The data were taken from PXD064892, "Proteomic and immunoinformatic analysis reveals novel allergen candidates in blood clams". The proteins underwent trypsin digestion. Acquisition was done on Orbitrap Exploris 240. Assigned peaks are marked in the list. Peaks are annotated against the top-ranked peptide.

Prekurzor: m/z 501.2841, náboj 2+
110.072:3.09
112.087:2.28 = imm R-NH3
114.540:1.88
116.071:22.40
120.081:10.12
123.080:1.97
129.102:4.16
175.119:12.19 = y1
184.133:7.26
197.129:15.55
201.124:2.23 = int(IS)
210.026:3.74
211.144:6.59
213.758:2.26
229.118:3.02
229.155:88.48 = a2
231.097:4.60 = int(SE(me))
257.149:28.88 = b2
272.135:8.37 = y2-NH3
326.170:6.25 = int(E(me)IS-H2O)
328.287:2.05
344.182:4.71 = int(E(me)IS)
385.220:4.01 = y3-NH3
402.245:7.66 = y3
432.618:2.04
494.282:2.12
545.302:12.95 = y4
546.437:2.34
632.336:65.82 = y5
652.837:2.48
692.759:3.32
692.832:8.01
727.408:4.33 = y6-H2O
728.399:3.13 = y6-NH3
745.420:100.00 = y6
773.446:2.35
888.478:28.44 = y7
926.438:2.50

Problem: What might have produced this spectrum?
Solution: IE(me)ISE(me)LNR (strong, 90%)

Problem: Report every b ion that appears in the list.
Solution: b2.

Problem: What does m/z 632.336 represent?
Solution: Identity of m/z 632.336: y5 - the last 5 residues (SELNR), charge 1+.